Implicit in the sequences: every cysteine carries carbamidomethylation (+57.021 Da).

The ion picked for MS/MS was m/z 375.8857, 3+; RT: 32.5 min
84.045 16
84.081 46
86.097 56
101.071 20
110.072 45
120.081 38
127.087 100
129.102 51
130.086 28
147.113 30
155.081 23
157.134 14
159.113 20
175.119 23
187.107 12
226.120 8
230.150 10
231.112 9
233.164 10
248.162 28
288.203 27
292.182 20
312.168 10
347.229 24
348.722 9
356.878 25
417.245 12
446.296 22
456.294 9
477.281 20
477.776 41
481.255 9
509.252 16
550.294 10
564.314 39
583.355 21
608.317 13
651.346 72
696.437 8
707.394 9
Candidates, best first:
1. GPQFLHVVTK [0.99]
Formula: C53H84N14O13 | Calculated mass: 1124.6342 Da | Precursor mass error: +0.9 ppm
Fragment matches: y1 (147.113), y2 (248.162), y3 (347.229), y4 (446.296), y5 (583.355), y5++ (292.182), y6 (696.437), y6++ (348.722), y9+++ (356.878), b2 (155.081), y1-H2O (129.102), y1-NH3 (130.086), y2-H2O (230.150), y8-H2O++ (477.281), y8-NH3++ (477.776), a2 (127.087), int PQ (226.120), immonium Q-NH3 (84.045), immonium K-NH3 (84.081), immonium L/I (86.097), immonium Q (101.071), immonium H (110.072), immonium F (120.081)

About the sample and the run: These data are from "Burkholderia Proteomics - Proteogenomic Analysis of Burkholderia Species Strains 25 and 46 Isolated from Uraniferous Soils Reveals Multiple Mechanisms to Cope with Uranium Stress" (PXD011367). The sample under study is from Burkholderia sp. H5.7(2011). Sample conditions: strain: SRS-46; genome: SAMN08567954; material: cells; treatment: uranyl nitrate; dose: 1000 µM uranium; time: 1 day; medium: 4 M medium with 0.04% yeast extract. The proteins had been digested by trypsin. Recorded on Q Exactive.